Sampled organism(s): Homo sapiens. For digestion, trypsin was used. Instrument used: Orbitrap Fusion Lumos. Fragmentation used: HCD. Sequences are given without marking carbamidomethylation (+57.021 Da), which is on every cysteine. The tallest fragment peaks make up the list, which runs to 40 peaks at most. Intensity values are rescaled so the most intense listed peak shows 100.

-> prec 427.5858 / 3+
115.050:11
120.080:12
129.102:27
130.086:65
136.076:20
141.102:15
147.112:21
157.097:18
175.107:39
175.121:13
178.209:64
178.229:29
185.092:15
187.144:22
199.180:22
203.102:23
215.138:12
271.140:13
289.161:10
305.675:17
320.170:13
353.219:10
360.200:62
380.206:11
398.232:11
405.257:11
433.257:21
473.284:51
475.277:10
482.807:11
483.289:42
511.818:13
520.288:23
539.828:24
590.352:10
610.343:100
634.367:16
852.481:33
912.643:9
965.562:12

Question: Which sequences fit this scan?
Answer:
1. TTLLK(gg)HIANR - 0.99

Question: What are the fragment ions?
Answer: 175.121 y1 +R, 289.161 y2 +N, 360.200 y3 +A, 473.284 y4 +I, 610.343 y5 +H, 305.675 y5^2, 852.481 y6 +K(gg), 965.562 y7 +L, 483.289 y7^2, 539.828 y8^2 +L, 590.352 y9^2 +T, 203.102 b2 +TT, 185.092 b2-H2O, 175.107 a2, 187.144 internal TL-CO, 215.138 internal TL, 380.206 internal K(gg)H

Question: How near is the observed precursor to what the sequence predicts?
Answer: Compared with the calculated m/z (427.5860), the error amounts to -0.4 ppm.